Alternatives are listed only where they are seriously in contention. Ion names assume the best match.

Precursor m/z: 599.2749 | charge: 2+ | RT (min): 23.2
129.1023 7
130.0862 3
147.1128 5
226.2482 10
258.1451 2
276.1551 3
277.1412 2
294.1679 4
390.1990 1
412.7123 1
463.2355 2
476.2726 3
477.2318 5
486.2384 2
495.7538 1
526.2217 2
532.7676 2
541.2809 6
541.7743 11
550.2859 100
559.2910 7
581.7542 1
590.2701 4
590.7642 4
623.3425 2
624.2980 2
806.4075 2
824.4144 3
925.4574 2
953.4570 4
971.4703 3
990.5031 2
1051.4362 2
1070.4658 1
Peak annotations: [(550.2859, "prec-H3PO4++"), (129.1023, "y1-H2O"), (147.1128, "y1"), (477.2318, "y4"), (953.4570, "b8-H3PO4"), (294.1679, "b2"), (590.2701, "prec-H2O++"), (590.7642, "prec-NH3++"), (824.4144, "b7-H3PO4"), (476.2726, "b4-H3PO4"), (130.0862, "y1-NH3"), (276.1551, "y2"), (258.1451, "y2-H2O"), (806.4075, "y7-H3PO4"), (623.3425, "b5-H3PO4"), (526.2217, "b8++"), (1051.4362, "b8"), (624.2980, "y5"), (277.1412, "b2-NH3"), (390.1990, "y3"), (412.7123, "b7-H3PO4++")]
Shortlist:
1. HRLS(+79.97)FSNEK	very strong, 98%
Modifications: phosphorylation on S4
Calculated monoisotopic mass: 1196.5339 Da
Mass error: +1.1 ppm
Explained intensity: 76%
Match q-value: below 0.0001
Observed mass: 1196.535 Da
Residues the ladder does not order: H1-R2, L3-S4

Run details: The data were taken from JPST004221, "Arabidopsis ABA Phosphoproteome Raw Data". The sample comes from Arabidopsis thaliana. Peptides were produced with trypsin as the protease. Data were collected with HCD fragmentation on Q Exactive.